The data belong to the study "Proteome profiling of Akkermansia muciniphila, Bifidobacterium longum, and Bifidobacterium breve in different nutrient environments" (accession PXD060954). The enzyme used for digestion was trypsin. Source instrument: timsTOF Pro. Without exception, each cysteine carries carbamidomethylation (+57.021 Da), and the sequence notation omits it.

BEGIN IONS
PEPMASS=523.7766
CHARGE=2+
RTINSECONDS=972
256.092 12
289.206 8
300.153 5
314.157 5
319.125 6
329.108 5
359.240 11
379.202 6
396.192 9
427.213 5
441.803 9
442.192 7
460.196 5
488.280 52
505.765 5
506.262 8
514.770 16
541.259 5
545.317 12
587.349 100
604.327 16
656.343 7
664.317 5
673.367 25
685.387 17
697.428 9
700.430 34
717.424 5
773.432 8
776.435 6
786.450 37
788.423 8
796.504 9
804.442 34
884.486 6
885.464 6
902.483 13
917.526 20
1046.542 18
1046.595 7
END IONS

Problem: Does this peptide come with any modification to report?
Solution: Negative.

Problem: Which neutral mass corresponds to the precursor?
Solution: Neutral mass: 1045.539 Da; formula: (m/z − 1.00728) × 2.

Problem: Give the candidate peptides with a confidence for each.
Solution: GSDSLVEALR - 0.99

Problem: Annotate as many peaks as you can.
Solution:
m/z 359.240: y(3)
m/z 488.280: y(4)
m/z 587.349: y(5)
m/z 700.430: y(6)
m/z 902.483: y(8)
m/z 460.196: b(5)
m/z 884.486: y(8)-18
m/z 885.464: y(8)-17
m/z 329.108: b(4)-18
m/z 442.192: b(5)-18
m/z 541.259: b(6)-18
m/z 514.770: p-18(2+)
m/z 1046.542: p
m/z 300.153: internal VEA

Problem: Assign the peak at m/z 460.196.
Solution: m/z 460.196 represents b(5), namely the first 5 residues (GSDSL), charge 1+.